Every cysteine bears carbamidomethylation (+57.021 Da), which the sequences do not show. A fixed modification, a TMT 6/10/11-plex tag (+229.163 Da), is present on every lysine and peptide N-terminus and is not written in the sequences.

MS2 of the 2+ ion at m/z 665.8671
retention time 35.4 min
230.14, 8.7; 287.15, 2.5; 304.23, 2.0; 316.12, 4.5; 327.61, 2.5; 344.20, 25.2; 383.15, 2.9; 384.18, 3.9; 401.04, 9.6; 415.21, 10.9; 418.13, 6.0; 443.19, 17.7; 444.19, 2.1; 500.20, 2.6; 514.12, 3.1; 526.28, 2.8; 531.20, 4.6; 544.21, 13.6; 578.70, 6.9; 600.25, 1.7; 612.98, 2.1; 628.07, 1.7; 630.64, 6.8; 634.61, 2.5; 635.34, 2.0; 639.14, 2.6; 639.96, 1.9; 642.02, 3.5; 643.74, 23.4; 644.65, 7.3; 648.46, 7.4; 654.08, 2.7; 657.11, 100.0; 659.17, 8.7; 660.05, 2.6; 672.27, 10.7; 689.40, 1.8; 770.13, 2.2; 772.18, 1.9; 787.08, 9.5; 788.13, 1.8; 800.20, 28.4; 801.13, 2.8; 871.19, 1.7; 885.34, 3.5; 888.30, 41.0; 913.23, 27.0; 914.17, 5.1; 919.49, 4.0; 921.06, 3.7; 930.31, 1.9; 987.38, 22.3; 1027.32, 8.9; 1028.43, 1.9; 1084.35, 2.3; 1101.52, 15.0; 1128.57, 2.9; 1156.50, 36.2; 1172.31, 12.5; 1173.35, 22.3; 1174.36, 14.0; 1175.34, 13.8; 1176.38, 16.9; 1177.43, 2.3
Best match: NVTQQINER
Confidence: 99%
Runners-up: none close
Formula: C52[13C]4H96N17[15N]O19; Theoretical neutral mass: 1329.7204 Da; Mass error: -0.5 ppm; Matched intensity: 58%; Cleavages seen: 8 of 8; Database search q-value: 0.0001; Protein match: Rho guanine nucleotide exchange factor 9 (Arhgef9, Q3UTH8); Residues: 279-287; Species: Mus musculus; Neutral mass: 1329.720 Da; Order taken from the database: none
Peak identities:
230.14, 8.7 (n/a); 287.15, 2.5 (n/a); 304.23, 2.0 (n/a); 316.12, 4.5 (a1); 327.61, 2.5 (n/a); 344.20, 25.2 (b1); 383.15, 2.9 (n/a); 384.18, 3.9 (n/a); 401.04, 9.6 (y3-NH3); 415.21, 10.9 (a2); 418.13, 6.0 (y3); 443.19, 17.7 (b2); 444.19, 2.1 (b2 13C); 500.20, 2.6 (n/a); 514.12, 3.1 (y4-NH3); 526.28, 2.8 (b3-H2O); 531.20, 4.6 (y4); 544.21, 13.6 (b3); 578.70, 6.9 (n/a); 600.25, 1.7 (n/a); 612.98, 2.1 (n/a); 628.07, 1.7 (n/a); 630.64, 6.8 (n/a); 634.61, 2.5 (n/a); 635.34, 2.0 (n/a); 639.14, 2.6 (n/a); 639.96, 1.9 (n/a); 642.02, 3.5 (n/a); 643.74, 23.4 (n/a); 644.65, 7.3 (n/a); 648.46, 7.4 (n/a); 654.08, 2.7 (n/a); 657.11, 100.0 (p-H2O^2); 659.17, 8.7 (y5); 660.05, 2.6 (y5 13C); 672.27, 10.7 (b4); 689.40, 1.8 (n/a); 770.13, 2.2 (n/a); 772.18, 1.9 (n/a); 787.08, 9.5 (n/a); 788.13, 1.8 (n/a); 800.20, 28.4 (b5); 801.13, 2.8 (b5 13C); 871.19, 1.7 (n/a); 885.34, 3.5 (n/a); 888.30, 41.0 (y7); 913.23, 27.0 (n/a); 914.17, 5.1 (n/a); 919.49, 4.0 (n/a); 921.06, 3.7 (n/a); 930.31, 1.9 (n/a); 987.38, 22.3 (y8); 1027.32, 8.9 (b7); 1028.43, 1.9 (b7 13C); 1084.35, 2.3 (n/a); 1101.52, 15.0 (n/a); 1128.57, 2.9 (a8); 1156.50, 36.2 (b8); 1172.31, 12.5 (n/a); 1173.35, 22.3 (n/a); 1174.36, 14.0 (n/a); 1175.34, 13.8 (n/a); 1176.38, 16.9 (n/a); 1177.43, 2.3 (n/a)

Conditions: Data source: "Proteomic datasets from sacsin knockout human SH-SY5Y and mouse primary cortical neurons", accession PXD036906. This sample is of Mus musculus origin. Digest: trypsin. MS2 fragmentation method: CID. The fragment scans are low resolution (about ±0.5 m/z).